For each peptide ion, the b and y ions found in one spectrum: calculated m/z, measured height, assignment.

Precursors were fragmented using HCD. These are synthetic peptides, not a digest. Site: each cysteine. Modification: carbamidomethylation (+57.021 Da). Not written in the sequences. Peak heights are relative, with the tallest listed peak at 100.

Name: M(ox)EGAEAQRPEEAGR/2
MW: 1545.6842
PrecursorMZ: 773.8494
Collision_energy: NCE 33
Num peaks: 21
175.119 17 y1+
232.140 5 y2+
277.085 9 b2+
303.178 49 y3+
334.107 5 b3+
405.144 6 b4+
432.220 26 y4+
471.741 4 y8++
507.260 46 y9++
534.186 6 b5+
571.781 2 y10++
607.300 3 y11++
635.810 100 y12++
658.315 48 y6+
700.332 13 y13++
889.383 8 b8+
1013.512 2 y9+
1115.479 8 b10+
1244.521 11 b11+
1315.558 2 b12+
1372.580 6 b13+

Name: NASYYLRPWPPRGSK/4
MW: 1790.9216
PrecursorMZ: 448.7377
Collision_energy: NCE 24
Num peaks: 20
147.113 12 y1+
186.087 17 b2+
273.119 2 b3+
321.190 5 y6++
360.874 9 y9+++
398.568 35 y10+++
452.923 68 y11+++
462.756 14 y8++
501.261 2 b12+++
507.277 47 y12+++
536.288 100 y13+++
540.807 6 y9++
544.320 6 y5+
549.279 4 b14+++
559.967 25 y14+++
597.349 20 y10++
641.373 11 y6+
678.880 76 y11++
760.412 14 y12++
803.928 4 y13++

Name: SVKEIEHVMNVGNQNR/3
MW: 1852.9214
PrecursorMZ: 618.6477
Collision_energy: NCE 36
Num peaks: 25
175.119 13 y1+
187.108 10 b2+
289.162 6 y2+
315.203 3 b3+
412.219 46 b7++
417.220 3 y3+
444.245 9 b4+
461.753 9 b8++
531.263 12 y4+
557.329 2 b5+
584.295 3 b10++
584.786 16 y10++
588.285 78 y5+
686.372 20 b6+
687.353 31 y6+
705.849 3 y12++
770.370 9 y13++
801.396 66 y7+
823.431 23 b7+
834.418 22 y14++
922.499 2 b8+
932.437 100 y8+
1031.505 37 y9+
1168.564 12 y10+
1297.607 3 y11+

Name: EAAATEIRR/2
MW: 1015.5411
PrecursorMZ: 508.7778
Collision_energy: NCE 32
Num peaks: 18
175.119 98 y1+
201.087 54 b2+
272.124 39 b3+
287.177 4 y4++
331.220 6 y2+
337.701 12 y5++
343.161 11 b4+
373.219 19 y6++
408.738 53 y7++
444.257 100 y8++
444.304 14 y3+
573.251 4 b6+
573.347 14 y4+
674.394 33 y5+
745.432 28 y6+
816.469 22 y7+
842.437 40 b8+
887.506 3 y8+

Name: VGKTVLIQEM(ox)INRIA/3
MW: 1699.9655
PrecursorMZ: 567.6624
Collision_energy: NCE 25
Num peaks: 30
157.097 3 b2+
203.139 14 y2+
285.192 9 b3+
293.687 4 y5++
299.700 6 b6++
356.242 20 b7++
359.240 13 y3+
367.205 17 y6++
386.240 9 b4+
420.271 35 b8++
431.726 14 y7++
473.283 75 y4+
484.792 21 b9++
485.308 27 b5+
495.755 42 y8++
552.298 12 y9++
558.310 25 b10++
586.367 61 y5+
598.392 100 b6+
711.476 73 b7+
733.403 51 y6+
749.924 39 b13++
772.945 7 y13++
801.456 10 y14++
806.466 11 b14++
839.535 16 b8+
862.445 64 y7+
968.578 7 b9+
990.504 21 y8+
1115.613 6 b10+

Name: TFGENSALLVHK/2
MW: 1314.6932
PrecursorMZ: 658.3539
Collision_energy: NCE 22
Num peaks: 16
147.113 7 y1+
249.123 41 b2+
284.172 30 y2+
306.145 7 b3+
383.240 20 y3+
435.187 14 b4+
496.324 15 y4+
534.296 56 y10++
607.830 28 y11++
609.408 7 y5+
680.445 15 y6+
767.477 15 y7+
881.520 33 y8+
1010.563 5 y9+
1067.584 100 y10+
1169.595 8 b11+